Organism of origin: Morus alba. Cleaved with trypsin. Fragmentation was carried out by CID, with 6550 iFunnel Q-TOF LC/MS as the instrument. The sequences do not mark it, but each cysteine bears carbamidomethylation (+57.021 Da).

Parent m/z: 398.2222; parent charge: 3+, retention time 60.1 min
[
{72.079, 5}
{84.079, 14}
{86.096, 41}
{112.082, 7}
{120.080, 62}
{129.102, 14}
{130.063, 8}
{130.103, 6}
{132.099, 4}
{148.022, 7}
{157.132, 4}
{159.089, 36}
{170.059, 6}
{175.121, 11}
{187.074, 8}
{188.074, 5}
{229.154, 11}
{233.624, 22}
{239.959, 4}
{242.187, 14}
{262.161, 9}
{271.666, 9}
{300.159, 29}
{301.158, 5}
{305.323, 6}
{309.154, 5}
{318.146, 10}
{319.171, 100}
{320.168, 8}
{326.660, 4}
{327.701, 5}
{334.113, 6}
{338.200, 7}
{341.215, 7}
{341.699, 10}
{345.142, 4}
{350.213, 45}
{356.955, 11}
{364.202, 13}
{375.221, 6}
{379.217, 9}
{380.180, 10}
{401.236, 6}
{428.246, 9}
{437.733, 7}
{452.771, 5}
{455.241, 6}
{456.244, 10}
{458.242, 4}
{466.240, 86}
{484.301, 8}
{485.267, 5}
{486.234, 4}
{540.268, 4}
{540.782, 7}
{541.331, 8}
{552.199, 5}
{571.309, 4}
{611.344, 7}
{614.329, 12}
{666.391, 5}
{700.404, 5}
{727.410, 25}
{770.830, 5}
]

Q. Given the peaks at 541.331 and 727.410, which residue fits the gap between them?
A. The distance between the peaks is 186.079, which fits the residue mass of tryptophan (W), 186.079.

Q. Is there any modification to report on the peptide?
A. No modification to report.

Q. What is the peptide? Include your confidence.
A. LKIDAWFGSR
Confidence: 0.98

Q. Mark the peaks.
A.
imm(K-NH3): 84.079
imm(L/I): 86.096
imm(F): 120.080
imm(W): 159.089
y1: 175.121
y4++: 233.624
b2: 242.187
b5-H2O++: 262.161
y3-H2O: 301.158
y5-NH3++: 318.146
y3: 319.171
y5++: 326.660
internal KIDA: 428.246
y4: 466.240
internal IDAW: 486.234
b5: 541.331
b6: 727.410

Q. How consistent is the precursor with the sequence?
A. Calc. m/z 398.2206, error +4.0 ppm.

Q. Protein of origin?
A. 60S ribosomal protein L9 (L484_000672, W9SMP3, Morus notabilis), residues 58 to 67.

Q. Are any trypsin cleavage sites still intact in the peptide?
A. 1 missed: after K2.

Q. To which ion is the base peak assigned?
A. m/z 319.171, ion y3, the last 3 residues (GSR), charge 1+.